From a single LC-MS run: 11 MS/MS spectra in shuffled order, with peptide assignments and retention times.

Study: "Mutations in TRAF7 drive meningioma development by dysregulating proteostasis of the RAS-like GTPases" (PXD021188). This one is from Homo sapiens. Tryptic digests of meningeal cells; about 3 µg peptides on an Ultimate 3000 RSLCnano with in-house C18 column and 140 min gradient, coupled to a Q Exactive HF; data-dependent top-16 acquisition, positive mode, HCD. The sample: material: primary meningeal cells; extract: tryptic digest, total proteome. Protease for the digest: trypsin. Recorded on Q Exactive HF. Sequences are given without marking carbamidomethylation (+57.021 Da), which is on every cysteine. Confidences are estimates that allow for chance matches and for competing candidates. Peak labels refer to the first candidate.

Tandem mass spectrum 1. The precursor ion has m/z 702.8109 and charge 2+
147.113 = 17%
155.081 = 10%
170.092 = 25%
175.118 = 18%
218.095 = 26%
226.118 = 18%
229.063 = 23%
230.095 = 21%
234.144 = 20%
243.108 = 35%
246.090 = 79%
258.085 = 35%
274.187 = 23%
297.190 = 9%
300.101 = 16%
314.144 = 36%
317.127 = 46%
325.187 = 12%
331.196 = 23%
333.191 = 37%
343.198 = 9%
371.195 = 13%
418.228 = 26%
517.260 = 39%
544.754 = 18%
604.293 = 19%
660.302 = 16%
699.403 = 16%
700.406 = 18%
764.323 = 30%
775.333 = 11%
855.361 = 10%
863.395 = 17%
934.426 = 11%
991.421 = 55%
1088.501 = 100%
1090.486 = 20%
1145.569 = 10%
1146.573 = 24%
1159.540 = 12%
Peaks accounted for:
mz,ion
147.11,y1 +K
234.14,y2 +S
517.26,y5 +PGE
604.29,y6 +S
764.32,y7 +C
863.40,y8 +V
934.43,y9 +A
1088.50,y11 +PG
544.75,y11^2
1159.54,y12 +A
246.09,b2 +NM
317.13,b3 +A
229.06,b2-17
300.10,b3-17
218.10,a2
155.08,int PG
226.12,int APG
325.19,int PGAV
Leading candidate: NMAPGAVCSPGESK [99%]
Retention time: 52.4 min

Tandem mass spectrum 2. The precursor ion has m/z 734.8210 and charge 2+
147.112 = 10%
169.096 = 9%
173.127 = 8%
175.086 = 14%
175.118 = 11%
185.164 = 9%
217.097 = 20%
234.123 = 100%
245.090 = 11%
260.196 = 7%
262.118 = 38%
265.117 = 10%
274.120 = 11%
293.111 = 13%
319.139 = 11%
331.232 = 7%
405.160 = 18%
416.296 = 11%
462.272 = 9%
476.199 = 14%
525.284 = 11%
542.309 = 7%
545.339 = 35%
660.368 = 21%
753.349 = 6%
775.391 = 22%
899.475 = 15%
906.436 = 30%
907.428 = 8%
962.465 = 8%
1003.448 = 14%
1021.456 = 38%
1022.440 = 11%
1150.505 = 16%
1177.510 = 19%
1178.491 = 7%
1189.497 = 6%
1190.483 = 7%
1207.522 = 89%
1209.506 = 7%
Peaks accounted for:
mz,ion
147.11,y1 +K
260.20,y2 +L
416.30,y3 +R
545.34,y4 +E
660.37,y5 +D
775.39,y6 +D
906.44,y7 +M
1021.46,y8 +D
1150.51,y9 +E
1207.52,y10 +G
262.12,b2 +NF
319.14,b3 +G
1003.45,y8-18
245.09,b2-17
234.12,a2
Leading candidate: NFGEDMDDERLK [99%]
Retention time: 64.0 min

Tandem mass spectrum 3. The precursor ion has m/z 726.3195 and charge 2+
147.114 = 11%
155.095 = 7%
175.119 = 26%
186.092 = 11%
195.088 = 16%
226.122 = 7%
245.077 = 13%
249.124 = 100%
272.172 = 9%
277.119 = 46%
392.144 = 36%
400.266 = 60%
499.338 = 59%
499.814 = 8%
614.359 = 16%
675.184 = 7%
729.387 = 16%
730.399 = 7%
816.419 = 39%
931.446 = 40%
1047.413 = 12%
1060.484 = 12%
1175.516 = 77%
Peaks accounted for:
mz,ion
147.11,y1 +K
400.27,y3 +PR
499.34,y4 +V
614.36,y5 +D
729.39,y6 +D
816.42,y7 +S
931.45,y8 +D
1060.48,y9 +E
1175.52,y10 +D
277.12,b2 +FE
392.14,b3 +D
249.12,a2
245.08,int ED
Leading candidate: FEDEDSDDVPRK [99%]
Retention time: 44.5 min

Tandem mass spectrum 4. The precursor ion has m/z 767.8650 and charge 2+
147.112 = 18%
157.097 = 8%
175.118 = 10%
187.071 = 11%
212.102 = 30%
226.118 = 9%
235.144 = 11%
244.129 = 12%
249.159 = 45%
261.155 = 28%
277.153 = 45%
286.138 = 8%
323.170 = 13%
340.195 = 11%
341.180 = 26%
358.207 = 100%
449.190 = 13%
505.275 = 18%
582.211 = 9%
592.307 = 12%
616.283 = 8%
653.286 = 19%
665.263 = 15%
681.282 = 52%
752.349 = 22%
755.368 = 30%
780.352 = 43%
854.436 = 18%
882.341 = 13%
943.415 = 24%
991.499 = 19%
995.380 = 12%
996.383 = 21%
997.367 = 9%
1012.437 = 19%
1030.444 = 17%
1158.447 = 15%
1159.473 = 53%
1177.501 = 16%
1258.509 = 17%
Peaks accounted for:
mz,ion
147.11,y1 +K
261.16,y2 +N
358.21,y3 +P
505.28,y4 +F
592.31,y5 +S
755.37,y6 +Y
854.44,y7 +V
991.50,y8 +H
157.10,b2 +VG
286.14,b3 +E
681.28,b6 +EEH
780.35,b7 +V
943.42,b8 +Y
1030.44,b9 +S
1177.50,b10 +F
244.13,y2-17
340.20,y3-18
341.18,y3-17
616.28,y10-18^2
1012.44,b9-18
653.29,a6
187.07,int GE
212.10,int PN
Leading candidate: VGEEEHVYSFPNK [99%]
Retention time: 64.2 min

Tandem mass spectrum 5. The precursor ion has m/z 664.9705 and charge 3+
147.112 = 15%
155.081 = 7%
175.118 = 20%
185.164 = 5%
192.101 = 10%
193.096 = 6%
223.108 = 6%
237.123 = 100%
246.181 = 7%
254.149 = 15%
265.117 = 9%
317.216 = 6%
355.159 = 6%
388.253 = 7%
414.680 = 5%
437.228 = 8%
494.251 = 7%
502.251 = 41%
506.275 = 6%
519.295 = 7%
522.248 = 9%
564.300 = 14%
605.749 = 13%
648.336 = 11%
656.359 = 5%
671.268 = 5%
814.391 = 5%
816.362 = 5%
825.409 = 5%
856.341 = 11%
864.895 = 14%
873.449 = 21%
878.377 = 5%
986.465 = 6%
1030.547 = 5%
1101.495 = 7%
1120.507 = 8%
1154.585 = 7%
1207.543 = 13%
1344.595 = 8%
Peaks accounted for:
mz,ion
147.11,y1 +K
246.18,y2 +V
317.22,y3 +A
388.25,y4 +A
519.30,y5 +M
648.34,y6 +E
873.45,y8 +PQ
437.23,y8^2
1120.51,y10 +SC
1207.54,y11 +S
1344.60,y12 +H
816.36,y15^2 +GVM
864.90,y16^2 +P
265.12,b2 +TY
237.12,a2
155.08,int PG
254.15,int PGV
355.16,int PQE
522.25,int PGVMH
Leading candidate: TYPGVMHSSCPQEMAAVK [99%]
Retention time: 71.2 min

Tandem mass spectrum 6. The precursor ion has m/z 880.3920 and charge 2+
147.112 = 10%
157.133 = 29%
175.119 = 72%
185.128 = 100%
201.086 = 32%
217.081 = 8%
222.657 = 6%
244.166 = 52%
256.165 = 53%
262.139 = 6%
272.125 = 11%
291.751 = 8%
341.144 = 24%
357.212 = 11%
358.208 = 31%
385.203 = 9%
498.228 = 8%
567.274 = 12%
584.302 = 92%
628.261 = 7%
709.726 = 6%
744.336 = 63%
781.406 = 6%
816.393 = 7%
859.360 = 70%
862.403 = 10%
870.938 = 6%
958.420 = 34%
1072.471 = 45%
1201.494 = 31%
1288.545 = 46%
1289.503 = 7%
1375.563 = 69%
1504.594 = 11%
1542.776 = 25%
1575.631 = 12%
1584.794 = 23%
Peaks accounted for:
mz,ion
147.11,y1 +K
244.17,y2 +P
358.21,y3 +N
584.30,y5 +PE
744.34,y6 +C
859.36,y7 +D
958.42,y8 +V
1072.47,y9 +N
1288.55,y11 +SE
1375.56,y12 +S
185.13,b2 +IA
256.17,b3 +A
385.20,b4 +E
567.27,y5-17
157.13,a2
357.21,a4
201.09,int AE
217.08,int ES
272.13,int AAE
341.14,int PEN
Leading candidate: IAAESSENVDCPENPK [99%]
Retention time: 52.2 min

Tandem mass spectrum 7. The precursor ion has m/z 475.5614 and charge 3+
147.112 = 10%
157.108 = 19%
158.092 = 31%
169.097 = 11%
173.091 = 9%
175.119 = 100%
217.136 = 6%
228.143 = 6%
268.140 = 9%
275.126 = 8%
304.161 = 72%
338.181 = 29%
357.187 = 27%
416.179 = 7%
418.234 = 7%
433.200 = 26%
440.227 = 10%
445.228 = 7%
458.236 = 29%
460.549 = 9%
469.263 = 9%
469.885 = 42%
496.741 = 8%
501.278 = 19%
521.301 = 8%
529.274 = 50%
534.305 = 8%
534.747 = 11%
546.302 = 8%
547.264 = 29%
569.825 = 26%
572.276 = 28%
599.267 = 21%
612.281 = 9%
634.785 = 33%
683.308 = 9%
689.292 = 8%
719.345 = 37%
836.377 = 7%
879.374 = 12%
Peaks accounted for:
mz,ion
175.12,y1 +R
304.16,y2 +E
433.20,y3 +E
534.75,y8^2
599.27,y9^2 +E
634.79,y10^2 +A
228.14,b2 +RA
357.19,b3 +E
458.24,b4 +T
529.27,b5 +A
689.29,b6 +C
836.38,b7 +F
496.74,b8^2 +R
157.11,y1-18
158.09,y1-17
416.18,y3-17
572.28,y4-17
719.35,y5-17
879.37,y6-17
440.23,b4-18
501.28,a5
469.89,parent-17^3
173.09,int TA
Leading candidate: RAETACFREER [99%]
Retention time: 36.0 min

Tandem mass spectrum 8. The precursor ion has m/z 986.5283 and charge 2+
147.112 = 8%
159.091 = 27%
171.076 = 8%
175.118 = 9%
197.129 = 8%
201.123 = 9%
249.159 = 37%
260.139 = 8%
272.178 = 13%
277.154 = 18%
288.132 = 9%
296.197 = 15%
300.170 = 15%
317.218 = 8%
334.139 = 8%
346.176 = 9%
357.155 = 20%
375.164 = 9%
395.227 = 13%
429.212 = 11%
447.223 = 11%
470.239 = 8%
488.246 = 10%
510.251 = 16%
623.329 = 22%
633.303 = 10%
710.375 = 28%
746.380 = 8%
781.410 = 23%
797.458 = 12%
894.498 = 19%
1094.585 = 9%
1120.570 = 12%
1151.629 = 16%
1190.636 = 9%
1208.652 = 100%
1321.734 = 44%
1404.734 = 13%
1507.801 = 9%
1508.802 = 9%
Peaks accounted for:
mz,ion
147.11,y1 +K
395.23,y3 +TF
510.25,y4 +D
623.33,y5 +L
710.38,y6 +S
781.41,y7 +A
894.50,y8 +L
1151.63,y11 +GSI
1208.65,y12 +G
1321.73,y13 +I
1507.80,y14 +W
277.15,b2 +LY
1190.64,y12-18
346.18,b3-18
447.22,b4-18
633.30,b5-18
746.38,b6-18
249.16,a2
201.12,int SI
260.14,int TW-28
288.13,int TW
300.17,int WI
357.16,int STW-18
375.16,int STW
488.25,int STWI
159.09,imm. W
1508.80,y14 13C
Leading candidate: LYSTWIGGSILASLDTFK [99%]
Retention time: 139.4 min

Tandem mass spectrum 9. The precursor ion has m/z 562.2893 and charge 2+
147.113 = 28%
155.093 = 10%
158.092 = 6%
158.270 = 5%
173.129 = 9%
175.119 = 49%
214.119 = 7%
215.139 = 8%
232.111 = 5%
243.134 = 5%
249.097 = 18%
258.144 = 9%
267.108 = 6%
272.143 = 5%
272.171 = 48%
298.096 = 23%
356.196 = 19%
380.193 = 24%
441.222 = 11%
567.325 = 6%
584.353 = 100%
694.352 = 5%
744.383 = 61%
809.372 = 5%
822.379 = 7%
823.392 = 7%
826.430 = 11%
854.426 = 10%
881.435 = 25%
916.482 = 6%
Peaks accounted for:
mz,ion
175.12,y1 +R
584.35,y5
744.38,y6 +C
881.44,y7 +H
441.22,y7^2
243.13,b2 +LE
380.19,b3 +H
158.09,y1-17
567.33,y5-17
215.14,a2
249.10,int EH-18
267.11,int EH
298.10,int HC
Leading candidate: LEHCPQALR [99%]
Retention time: 42.3 min

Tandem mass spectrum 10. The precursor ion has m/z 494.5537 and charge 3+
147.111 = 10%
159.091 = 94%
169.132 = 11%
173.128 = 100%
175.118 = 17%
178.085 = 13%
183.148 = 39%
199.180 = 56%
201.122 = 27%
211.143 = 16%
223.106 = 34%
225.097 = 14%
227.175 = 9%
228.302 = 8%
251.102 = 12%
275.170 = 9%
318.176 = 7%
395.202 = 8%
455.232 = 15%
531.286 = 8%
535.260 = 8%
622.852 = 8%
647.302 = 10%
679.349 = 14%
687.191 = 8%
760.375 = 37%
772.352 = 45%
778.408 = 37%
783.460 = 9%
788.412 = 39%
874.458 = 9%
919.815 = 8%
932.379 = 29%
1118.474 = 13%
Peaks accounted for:
mz,ion
147.11,y1 +K
318.18,y3 +GN
455.23,y4 +H
772.35,y7 +STE
932.38,y8 +C
251.10,b2 +YS
223.11,a2
159.09,imm. W
Leading candidate: YSIWCSTEHGNK [99%]
Retention time: 60.8 min

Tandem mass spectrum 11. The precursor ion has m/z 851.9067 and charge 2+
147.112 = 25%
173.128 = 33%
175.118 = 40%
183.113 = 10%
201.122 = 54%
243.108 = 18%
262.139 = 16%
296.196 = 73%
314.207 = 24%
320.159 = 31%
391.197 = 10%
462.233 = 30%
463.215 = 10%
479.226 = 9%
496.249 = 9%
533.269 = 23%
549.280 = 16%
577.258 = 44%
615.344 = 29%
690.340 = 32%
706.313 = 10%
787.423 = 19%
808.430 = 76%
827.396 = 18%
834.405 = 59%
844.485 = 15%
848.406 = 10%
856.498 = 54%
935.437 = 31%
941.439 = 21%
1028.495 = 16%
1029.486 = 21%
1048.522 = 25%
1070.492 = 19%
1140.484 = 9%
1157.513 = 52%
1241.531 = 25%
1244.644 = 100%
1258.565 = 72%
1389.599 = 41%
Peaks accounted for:
mz,ion
147.11,y1 +K
262.14,y2 +D
463.22,y4 +NS
577.26,y5 +N
690.34,y6 +L
827.40,y7 +H
941.44,y8 +N
1070.49,y9 +E
1157.51,y10 +S
1258.57,y11 +T
1389.60,y12 +M
201.12,b2 +LS
314.21,b3 +I
1140.48,y10-17
1241.53,y11-17
183.11,b2-18
296.20,b3-18
173.13,a2
Leading candidate: LSIMTSENHLNNSDK [99%]
Retention time: 63.7 min